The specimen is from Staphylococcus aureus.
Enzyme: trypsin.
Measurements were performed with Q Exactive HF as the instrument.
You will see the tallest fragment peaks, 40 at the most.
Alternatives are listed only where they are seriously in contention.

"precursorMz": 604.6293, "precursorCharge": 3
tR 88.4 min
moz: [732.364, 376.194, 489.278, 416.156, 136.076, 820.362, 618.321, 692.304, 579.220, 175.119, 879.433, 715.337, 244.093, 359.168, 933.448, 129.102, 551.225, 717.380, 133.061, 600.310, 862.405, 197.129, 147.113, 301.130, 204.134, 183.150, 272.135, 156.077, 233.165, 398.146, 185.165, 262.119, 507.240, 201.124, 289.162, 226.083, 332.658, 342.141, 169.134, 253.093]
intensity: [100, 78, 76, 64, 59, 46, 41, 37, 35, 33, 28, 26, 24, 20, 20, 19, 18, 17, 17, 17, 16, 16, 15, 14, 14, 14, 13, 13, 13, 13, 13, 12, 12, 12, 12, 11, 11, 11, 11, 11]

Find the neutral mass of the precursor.
Using (m/z − 1.00728) × 3, the mass is 1810.866 Da.

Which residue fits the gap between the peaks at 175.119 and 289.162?
Gap 114.043: asparagine (N), residue mass 114.043.

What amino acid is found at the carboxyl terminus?
That is arginine (R).

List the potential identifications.
YDHYLQLFNEISNR (firm, 99%)

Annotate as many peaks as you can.
* 136.076 = immonium Y
* 175.119 = y1
* 201.124 = internal IS
* 226.083 = internal NE-H2O
* 244.093 = internal NE
* 253.093 = internal DH
* 262.119 = internal FN
* 272.135 = y2-NH3
* 289.162 = y2
* 301.130 = internal HY
* 359.168 = y3-NH3
* 376.194 = y3
* 398.146 = b3-H2O
* 416.156 = b3
* 489.278 = y4
* 551.225 = a4
* 579.220 = b4
* 600.310 = y5-H2O
* 618.321 = y5
* 692.304 = b5
* 715.337 = y6-NH3
* 732.364 = y6
* 820.362 = b6
* 862.405 = y7-NH3
* 879.433 = y7
* 933.448 = b7

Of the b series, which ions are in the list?
b3, b4, b5, b6 and b7.

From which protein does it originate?
Small ribosomal subunit biogenesis GTPase RsgA (rsgA, P67681), residues 274 to 287.